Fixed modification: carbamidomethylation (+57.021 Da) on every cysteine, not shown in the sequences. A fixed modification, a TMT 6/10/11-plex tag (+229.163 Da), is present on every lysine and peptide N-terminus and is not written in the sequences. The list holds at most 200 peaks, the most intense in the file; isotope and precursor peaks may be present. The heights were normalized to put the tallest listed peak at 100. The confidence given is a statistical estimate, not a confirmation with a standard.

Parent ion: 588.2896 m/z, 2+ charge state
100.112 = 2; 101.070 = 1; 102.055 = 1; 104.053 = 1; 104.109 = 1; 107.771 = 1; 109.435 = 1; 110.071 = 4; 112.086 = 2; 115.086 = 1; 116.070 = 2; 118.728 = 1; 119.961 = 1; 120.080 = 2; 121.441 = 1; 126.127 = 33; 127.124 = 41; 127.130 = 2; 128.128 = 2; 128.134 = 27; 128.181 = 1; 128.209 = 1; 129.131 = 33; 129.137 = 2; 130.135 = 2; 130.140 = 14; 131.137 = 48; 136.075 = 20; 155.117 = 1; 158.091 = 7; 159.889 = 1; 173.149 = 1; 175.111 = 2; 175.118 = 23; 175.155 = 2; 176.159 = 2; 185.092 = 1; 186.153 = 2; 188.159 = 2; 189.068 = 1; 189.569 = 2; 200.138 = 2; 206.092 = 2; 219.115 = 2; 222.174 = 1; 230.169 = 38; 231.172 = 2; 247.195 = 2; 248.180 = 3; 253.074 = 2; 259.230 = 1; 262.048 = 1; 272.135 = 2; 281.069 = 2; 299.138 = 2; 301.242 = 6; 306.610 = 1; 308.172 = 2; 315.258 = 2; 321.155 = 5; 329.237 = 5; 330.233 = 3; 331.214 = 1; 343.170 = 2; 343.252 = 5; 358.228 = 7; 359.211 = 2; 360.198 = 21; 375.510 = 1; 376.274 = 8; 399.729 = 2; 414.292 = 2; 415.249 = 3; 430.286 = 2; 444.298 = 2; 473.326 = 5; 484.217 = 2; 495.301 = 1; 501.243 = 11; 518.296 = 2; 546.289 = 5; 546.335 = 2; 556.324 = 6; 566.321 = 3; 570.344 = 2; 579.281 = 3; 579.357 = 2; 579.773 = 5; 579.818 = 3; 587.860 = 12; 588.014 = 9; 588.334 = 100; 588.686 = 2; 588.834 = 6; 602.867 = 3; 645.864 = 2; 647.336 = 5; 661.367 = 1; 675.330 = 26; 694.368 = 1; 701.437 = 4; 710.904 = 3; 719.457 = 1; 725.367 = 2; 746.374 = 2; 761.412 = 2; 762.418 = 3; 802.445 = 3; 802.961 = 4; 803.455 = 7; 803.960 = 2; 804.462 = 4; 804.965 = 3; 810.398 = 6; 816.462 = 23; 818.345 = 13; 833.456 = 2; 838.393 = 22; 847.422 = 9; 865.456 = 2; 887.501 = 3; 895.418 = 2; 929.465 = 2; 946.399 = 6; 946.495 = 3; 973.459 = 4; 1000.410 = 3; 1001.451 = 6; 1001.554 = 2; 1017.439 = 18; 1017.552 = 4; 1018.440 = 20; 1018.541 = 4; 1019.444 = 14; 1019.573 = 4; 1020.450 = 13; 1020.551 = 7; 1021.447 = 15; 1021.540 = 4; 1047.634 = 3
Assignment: QGMEYYR, probability 98%
Modified residues: only the fixed ones
Formula: C49[13C]4H79N12[15N]O15S
Theoretical neutral mass: 1174.5644 Da
Cleavages seen: 6 of 6
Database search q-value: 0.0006
Taxon: Felis catus
Precursor neutral mass: 1174.565 Da
Order not fixed by the main ion series: none
Ions assigned: 101.070 [imm. Q] | 102.055 [imm. E] | 104.053 [imm. M] | 112.086 [imm. R-NH3] | 126.127 [reporter] | 127.124 [reporter] | 127.130 [reporter] | 128.128 [reporter] | 128.134 [reporter] | 129.131 [reporter] | 129.137 [reporter] | 130.135 [reporter] | 130.140 [reporter] | 131.137 [reporter] | 136.075 [imm. Y] | 158.091 [y1-NH3+] | 175.118 [y1+] | 230.169 [whole tag] | 231.172 [whole tag 13C] | 321.155 [y2-NH3+] | 330.233 [a1+] | 358.228 [b1+] | 415.249 [b2+] | 484.217 [y3-NH3+] | 501.243 [y3+] | 518.296 [a3+] | 546.289 [b3+] | 579.281 [precursor-H2O++] | 579.773 [precursor-NH3++] | 647.336 [a4+] | 675.330 [b4+] | 810.398 [a5+] | 818.345 [y6+] | 838.393 [b5+] | 973.459 [a6+] | 1001.451 [b6+]

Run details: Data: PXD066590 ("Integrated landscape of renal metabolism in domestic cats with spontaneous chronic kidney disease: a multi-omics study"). Species sampled: Felis catus. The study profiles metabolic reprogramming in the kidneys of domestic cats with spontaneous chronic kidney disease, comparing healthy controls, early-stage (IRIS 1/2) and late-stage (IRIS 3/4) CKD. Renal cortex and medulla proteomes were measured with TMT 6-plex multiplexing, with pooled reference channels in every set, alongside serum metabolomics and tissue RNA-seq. The protein sample was treated with trypsin for digestion. Run on Orbitrap Fusion Lumos.